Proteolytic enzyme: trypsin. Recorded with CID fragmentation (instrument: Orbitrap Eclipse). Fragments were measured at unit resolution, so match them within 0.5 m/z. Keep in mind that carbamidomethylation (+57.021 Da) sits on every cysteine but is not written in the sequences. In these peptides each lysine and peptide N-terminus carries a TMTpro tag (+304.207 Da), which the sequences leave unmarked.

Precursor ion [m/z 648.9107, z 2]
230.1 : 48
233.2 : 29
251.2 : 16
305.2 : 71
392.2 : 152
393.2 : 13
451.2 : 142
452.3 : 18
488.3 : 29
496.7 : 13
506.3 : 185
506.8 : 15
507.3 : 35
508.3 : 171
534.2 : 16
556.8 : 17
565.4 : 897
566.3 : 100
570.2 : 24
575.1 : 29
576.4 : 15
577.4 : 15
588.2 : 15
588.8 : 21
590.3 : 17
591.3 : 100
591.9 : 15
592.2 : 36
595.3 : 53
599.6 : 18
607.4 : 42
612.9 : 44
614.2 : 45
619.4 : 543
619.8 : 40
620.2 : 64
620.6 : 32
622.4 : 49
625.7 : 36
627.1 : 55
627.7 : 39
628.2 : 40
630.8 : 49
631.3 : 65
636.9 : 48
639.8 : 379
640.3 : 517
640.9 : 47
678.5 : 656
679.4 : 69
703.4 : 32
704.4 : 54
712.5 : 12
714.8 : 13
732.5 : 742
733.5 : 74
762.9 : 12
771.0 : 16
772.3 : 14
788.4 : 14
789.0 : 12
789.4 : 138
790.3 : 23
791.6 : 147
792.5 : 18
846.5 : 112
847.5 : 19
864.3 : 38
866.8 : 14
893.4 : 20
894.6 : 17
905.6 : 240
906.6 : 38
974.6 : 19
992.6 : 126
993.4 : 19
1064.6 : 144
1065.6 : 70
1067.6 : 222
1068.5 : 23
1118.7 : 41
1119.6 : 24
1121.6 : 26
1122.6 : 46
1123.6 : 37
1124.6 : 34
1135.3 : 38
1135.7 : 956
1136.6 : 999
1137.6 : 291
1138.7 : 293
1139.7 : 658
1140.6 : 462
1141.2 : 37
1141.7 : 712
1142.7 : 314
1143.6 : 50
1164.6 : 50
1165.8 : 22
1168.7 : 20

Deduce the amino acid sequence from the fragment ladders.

The precursor appears at m/z 648.9107 with charge 2+; its neutral mass is 1295.807 Da.

The y ions, taken from the C-terminus, build up from water plus a proton (19.018):
y1 451.2: +432.2 = K(+304.21)
y2 508.3: +57.1 = G
y3 565.4: +57.1 = G
y4 678.5: +113.1 = L/I
y5 791.6: +113.1 = L/I
y6 905.6: +114.0 = N
End of the y ladder to MH+: 391.2 = S with the terminal +304.21

b series read N-terminus first; origin at a proton (1.007):
b1 392.2: +391.2 = S with the terminal +304.21
b2 506.3: +114.1 = N
b3 619.4: +113.1 = L/I
b4 732.5: +113.1 = L/I
b5 789.4: +56.9 = G
b6 846.5: +57.1 = G
Remaining mass between the last b ion and MH+ - H2O: 432.3 = K(+304.21)

SNILGGK matches; calculated mass 1295.806 Da. The mass differences alone cannot distinguish L from I.

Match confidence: 99%
Interpreted peaks: {"392.2": "b1", "393.2": "b1 iso1", "451.2": "y1", "452.3": "y1 iso1", "488.3": "b2-H2O", "506.3": "b2", "508.3": "y2", "565.4": "y3", "566.3": "y3 iso1", "591.3": "a3", "619.4": "b3", "640.3": "precursor-H2O(2+)", "678.5": "y4", "679.4": "y4 iso1", "732.5": "b4", "733.5": "b4 iso1", "789.4": "b5", "790.3": "b5 iso1", "791.6": "y5", "792.5": "y5 iso1", "846.5": "b6", "847.5": "b6 iso1", "905.6": "y6", "906.6": "y6 iso1"}